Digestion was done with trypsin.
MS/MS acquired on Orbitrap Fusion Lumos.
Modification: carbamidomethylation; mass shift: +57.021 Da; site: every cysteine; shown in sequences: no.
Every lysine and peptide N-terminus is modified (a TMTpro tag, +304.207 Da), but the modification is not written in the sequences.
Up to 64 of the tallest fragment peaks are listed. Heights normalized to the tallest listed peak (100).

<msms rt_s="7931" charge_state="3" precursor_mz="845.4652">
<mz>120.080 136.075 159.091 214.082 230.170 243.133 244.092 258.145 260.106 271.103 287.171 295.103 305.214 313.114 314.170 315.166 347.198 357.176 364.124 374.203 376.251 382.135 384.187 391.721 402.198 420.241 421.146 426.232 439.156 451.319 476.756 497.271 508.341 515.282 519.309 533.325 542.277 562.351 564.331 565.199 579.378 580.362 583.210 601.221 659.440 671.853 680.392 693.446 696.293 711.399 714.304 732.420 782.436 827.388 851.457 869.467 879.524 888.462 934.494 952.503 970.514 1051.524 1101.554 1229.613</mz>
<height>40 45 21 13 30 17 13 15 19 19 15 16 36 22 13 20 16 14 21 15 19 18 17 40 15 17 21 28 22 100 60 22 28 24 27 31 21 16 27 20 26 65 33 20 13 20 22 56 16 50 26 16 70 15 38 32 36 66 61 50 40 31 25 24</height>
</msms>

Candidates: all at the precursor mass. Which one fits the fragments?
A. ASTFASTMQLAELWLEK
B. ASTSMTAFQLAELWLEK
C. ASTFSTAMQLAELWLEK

Option A.

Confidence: confident, 99%
Fragment assignments:
- 451.319: y1
- 580.362: y2
- 693.446: y3
- 879.524: y4
- 376.251: b1
- 564.331: b3
- 711.399: b4
- 782.436: b5
- 869.467: b6
- 970.514: b7
- 1101.554: b8
- 1229.613: b9
- 562.351: y2-H2O
- 851.457: b6-H2O
- 952.503: b7-H2O
- 314.170: internal-LAE
- 120.080: imm(F)
- 159.091: imm(W)
- 305.214: whole tag